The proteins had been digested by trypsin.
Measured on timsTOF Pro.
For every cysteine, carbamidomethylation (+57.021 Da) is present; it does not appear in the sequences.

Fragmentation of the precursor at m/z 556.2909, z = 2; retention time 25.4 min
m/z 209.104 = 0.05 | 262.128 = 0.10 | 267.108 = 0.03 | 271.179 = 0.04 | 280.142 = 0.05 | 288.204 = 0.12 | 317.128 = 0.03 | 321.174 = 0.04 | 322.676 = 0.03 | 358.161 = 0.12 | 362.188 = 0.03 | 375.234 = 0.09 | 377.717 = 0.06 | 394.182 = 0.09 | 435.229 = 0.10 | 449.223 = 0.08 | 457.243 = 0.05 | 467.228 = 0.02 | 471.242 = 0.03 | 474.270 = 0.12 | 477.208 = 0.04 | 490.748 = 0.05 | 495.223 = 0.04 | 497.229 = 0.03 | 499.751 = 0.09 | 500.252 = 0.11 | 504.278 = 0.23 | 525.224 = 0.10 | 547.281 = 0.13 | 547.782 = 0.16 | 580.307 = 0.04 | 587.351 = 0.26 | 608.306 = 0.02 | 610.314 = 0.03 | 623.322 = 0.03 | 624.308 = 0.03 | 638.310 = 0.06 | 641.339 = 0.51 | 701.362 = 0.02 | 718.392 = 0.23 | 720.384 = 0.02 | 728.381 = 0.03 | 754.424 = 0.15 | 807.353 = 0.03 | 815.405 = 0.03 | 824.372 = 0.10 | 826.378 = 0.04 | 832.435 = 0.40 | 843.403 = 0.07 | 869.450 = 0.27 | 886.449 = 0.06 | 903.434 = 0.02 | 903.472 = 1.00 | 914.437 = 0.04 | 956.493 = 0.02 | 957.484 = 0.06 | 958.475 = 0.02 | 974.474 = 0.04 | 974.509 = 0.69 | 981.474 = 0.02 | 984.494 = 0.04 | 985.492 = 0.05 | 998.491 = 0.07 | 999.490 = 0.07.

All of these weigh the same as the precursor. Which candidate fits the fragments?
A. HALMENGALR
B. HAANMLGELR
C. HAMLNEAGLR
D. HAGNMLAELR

The peptide is HAANMLGELR (B). The matched b and y ions number 5 for A, 13 for B, 5 for C and 5 for D.

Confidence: 0.99
Annotation: 209.10 [b2], 262.13 [b3-18], 271.18 [y2-17], 280.14 [b3], 288.20 [y2], 317.13 [int(ANM)], 394.18 [b4], 457.24 [y4-17], 474.27 [y4], 497.23 [a5], 525.22 [b5], 547.28 [parent-18^2+], 547.78 [parent-18^2+ isotope], 587.35 [y5], 610.31 [a6], 638.31 [b6], 701.36 [y6-17], 718.39 [y6], 807.35 [b8-17], 815.41 [y7-17], 824.37 [b8], 832.44 [y7], 886.45 [y8-17], 903.47 [y8], 956.49 [y9-18], 957.48 [y9-17], 974.51 [y9]